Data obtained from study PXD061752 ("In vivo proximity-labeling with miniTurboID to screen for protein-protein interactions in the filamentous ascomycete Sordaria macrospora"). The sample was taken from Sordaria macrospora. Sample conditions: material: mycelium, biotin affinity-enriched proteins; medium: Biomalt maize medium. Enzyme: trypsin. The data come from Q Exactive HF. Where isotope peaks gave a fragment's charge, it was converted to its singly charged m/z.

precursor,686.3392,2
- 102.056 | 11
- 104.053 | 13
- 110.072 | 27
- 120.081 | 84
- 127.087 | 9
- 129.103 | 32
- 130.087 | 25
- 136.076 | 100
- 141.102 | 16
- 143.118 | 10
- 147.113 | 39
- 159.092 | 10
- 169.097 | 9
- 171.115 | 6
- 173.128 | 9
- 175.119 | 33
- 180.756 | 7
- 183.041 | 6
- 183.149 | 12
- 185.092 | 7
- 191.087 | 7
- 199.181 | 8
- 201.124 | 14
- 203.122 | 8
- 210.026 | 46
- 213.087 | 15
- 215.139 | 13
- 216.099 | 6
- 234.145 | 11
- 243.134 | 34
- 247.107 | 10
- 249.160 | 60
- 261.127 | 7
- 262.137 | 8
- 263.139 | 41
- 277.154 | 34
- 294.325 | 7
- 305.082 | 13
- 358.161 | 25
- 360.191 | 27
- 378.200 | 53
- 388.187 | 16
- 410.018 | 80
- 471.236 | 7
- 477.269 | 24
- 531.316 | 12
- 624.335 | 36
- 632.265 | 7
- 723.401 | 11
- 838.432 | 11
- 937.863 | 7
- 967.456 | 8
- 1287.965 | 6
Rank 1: QYLEDVFVGSSK
Conf.: 90%
Mass error: -5.8 ppm
Protein: Reverse transcriptase domain-containing protein (SMACR_06591, A0A8S8ZYK5)
Protein positions: 175-186
Measured neutral mass: 1370.664 Da
Residues whose order the peaks leave open: Q1-E4, G9-S10
Annotation:
- 102.056 | 11 = E immonium
- 104.053 | 13 = ?
- 110.072 | 27 = ?
- 120.081 | 84 = F immonium
- 127.087 | 9 = ?
- 129.103 | 32 = y1-H2O
- 130.087 | 25 = y1-NH3
- 136.076 | 100 = Y immonium
- 141.102 | 16 = ?
- 143.118 | 10 = ?
- 147.113 | 39 = y1
- 159.092 | 10 = ?
- 169.097 | 9 = ?
- 171.115 | 6 = ?
- 173.128 | 9 = ?
- 175.119 | 33 = ?
- 180.756 | 7 = ?
- 183.041 | 6 = ?
- 183.149 | 12 = ?
- 185.092 | 7 = ?
- 191.087 | 7 = ?
- 199.181 | 8 = ?
- 201.124 | 14 = ?
- 203.122 | 8 = ?
- 210.026 | 46 = ?
- 213.087 | 15 = ?
- 215.139 | 13 = ?
- 216.099 | 6 = ?
- 234.145 | 11 = y2
- 243.134 | 34 = ?
- 247.107 | 10 = ?
- 249.160 | 60 = ?
- 261.127 | 7 = ?
- 262.137 | 8 = ?
- 263.139 | 41 = ?
- 277.154 | 34 = ?
- 294.325 | 7 = ?
- 305.082 | 13 = ?
- 358.161 | 25 = int. LED
- 360.191 | 27 = y4-H2O
- 378.200 | 53 = y4
- 388.187 | 16 = b3-NH3
- 410.018 | 80 = ?
- 471.236 | 7 = ?
- 477.269 | 24 = y5
- 531.316 | 12 = ?
- 624.335 | 36 = y6
- 632.265 | 7 = b5-NH3
- 723.401 | 11 = y7
- 838.432 | 11 = y8
- 937.863 | 7 = ?
- 967.456 | 8 = ?
- 1287.965 | 6 = ?